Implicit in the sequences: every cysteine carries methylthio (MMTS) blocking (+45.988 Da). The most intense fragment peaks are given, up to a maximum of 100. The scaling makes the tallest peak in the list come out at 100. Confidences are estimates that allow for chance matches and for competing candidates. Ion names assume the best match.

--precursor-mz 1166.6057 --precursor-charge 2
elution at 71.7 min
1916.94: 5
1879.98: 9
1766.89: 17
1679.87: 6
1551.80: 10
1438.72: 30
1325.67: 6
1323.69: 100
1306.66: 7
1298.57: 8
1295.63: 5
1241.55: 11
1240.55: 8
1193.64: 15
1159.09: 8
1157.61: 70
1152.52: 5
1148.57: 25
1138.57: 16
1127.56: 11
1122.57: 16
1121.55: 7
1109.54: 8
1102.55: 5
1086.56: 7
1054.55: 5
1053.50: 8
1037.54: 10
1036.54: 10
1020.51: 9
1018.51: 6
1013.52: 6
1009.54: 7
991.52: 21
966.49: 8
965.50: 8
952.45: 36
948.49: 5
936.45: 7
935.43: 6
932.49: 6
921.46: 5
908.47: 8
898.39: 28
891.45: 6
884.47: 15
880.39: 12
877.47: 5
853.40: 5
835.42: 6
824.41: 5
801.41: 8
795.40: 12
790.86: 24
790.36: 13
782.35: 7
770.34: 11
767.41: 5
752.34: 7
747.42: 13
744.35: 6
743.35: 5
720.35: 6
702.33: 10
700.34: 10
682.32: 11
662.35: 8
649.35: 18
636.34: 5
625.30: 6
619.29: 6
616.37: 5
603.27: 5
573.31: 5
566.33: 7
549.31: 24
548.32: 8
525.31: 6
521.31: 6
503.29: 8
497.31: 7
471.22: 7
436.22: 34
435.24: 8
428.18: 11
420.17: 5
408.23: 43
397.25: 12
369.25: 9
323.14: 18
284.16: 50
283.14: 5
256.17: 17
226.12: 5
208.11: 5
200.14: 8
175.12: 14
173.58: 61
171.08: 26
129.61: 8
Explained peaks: 175.12 [y1], 503.29 [y4], 616.37 [y5], 747.42 [y6], 884.47 [y7], 1013.52 [y8], 1127.56 [y9], 1323.69 [y11], 662.35 [y11 2+], 1438.72 [y12], 1551.80 [y13], 1679.87 [y14], 1766.89 [y15], 1879.98 [y16], 226.12 [b2], 566.33 [b5], 1009.54 [b9], 1109.54 [y9-H2O], 1306.66 [y11-NH3], 767.41 [y13-H2O 2+], 208.11 [b2-H2O], 323.14 [b3-NH3], 435.24 [b4-H2O], 436.22 [b4-NH3], 548.32 [b5-H2O], 549.31 [b5-NH3], 636.34 [b6-NH3], 877.47 [b8-NH3], 991.52 [b9-H2O], 1157.61 [p-H2O 2+], 525.31 [internal PNIIS]
Peptide matches: {"QPNIISQLDPVNEHMLNTIR": "99%"}
Modifications: none
Precursor error: -1.6 ppm
Cleavages seen: 14 of 19
Protein: ATP-dependent RNA helicase A (Dhx9, O70133)
Location: 1118-1137
Organism: Mus musculus
Residues whose order the peaks leave open: Q1-P2, N3-I4, P10-V11, N17-I19

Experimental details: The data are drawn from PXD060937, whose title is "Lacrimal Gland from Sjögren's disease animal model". Taxon: Mus musculus. Lacrimal glands lysed in 8 M urea buffer, sonicated; 200 µg protein digested with trypsin/Lys-C on S-Trap; nanoLC (C18, 120 min gradient) on Orbitrap Fusion, DDA top-20 HCD, label-free quantitation. Sample details: material: lacrimal gland; strain: NOR/LtJ (NOD-derived); health: Sjögren's disease model (dry eye); time: 38 weeks of age; extract: urea lysate, S-Trap tryptic digest. Enzyme: trypsin. Note that the data were acquired on Orbitrap Fusion ETD with HCD fragmentation.